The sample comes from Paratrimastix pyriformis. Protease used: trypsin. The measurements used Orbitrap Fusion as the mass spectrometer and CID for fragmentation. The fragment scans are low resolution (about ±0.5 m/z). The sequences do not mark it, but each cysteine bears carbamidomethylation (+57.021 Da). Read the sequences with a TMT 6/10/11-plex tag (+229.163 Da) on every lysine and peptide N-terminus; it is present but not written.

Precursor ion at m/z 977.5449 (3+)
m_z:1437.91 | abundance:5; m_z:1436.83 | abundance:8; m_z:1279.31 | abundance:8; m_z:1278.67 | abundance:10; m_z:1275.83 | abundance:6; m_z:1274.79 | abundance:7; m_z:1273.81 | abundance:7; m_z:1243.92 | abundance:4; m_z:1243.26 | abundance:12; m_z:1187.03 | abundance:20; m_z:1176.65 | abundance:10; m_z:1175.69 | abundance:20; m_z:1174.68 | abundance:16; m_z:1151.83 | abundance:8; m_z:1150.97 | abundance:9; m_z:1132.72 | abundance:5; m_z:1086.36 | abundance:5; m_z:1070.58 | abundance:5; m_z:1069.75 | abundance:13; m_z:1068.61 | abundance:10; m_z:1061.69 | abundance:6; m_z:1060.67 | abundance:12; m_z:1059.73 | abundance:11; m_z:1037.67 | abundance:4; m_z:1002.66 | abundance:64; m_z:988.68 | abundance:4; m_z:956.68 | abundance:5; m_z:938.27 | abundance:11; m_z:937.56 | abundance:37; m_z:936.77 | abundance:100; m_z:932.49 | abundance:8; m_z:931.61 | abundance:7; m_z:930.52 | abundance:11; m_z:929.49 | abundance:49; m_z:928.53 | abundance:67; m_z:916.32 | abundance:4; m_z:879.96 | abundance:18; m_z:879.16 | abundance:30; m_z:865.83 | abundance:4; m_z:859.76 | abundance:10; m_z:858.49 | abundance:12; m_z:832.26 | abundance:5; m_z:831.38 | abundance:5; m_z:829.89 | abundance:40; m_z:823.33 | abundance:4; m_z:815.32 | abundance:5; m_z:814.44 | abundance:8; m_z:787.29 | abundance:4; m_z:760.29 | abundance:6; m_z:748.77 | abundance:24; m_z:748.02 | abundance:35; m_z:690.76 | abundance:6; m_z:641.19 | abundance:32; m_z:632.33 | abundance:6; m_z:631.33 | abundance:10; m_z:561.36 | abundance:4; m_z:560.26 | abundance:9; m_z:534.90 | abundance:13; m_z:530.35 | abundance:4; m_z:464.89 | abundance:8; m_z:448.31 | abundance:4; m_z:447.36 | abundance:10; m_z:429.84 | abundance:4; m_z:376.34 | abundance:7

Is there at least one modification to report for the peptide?
No modification to report.

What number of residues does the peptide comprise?
21 amino acid residues.

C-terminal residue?
Lysine, symbol K.

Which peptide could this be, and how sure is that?
KEAAPLPDVDYVDMPAEALAK (high)

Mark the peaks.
{"376.34": "y_1", "429.84": "b_4(2+)", "447.36": "y_2", "448.31": "y_2 M+1", "464.89": "y_7(2+)", "530.35": "y_8(2+)", "534.90": "b_6(2+)", "560.26": "y_3", "561.36": "y_3 M+1", "631.33": "y_4", "632.33": "y_4 M+1", "641.19": "b_8(2+)", "748.02": "b_10(2+)", "760.29": "y_5", "787.29": "b_3", "814.44": "y_6-NH3", "815.32": "y_6-NH3 M+1", "829.89": "b_11(2+)", "831.38": "y_6", "858.49": "b_4", "879.16": "b_12(2+)", "928.53": "y_7", "929.49": "y_7 M+1", "936.77": "b_13(2+)", "988.68": "y_16(2+)", "1059.73": "y_8", "1068.61": "b_6", "1086.36": "b_16(2+)", "1150.97": "b_17(2+)", "1174.68": "y_9", "1273.81": "y_10", "1274.79": "y_10 M+1", "1278.67": "b_20(2+)", "1436.83": "y_11", "1437.91": "y_11 M+1"}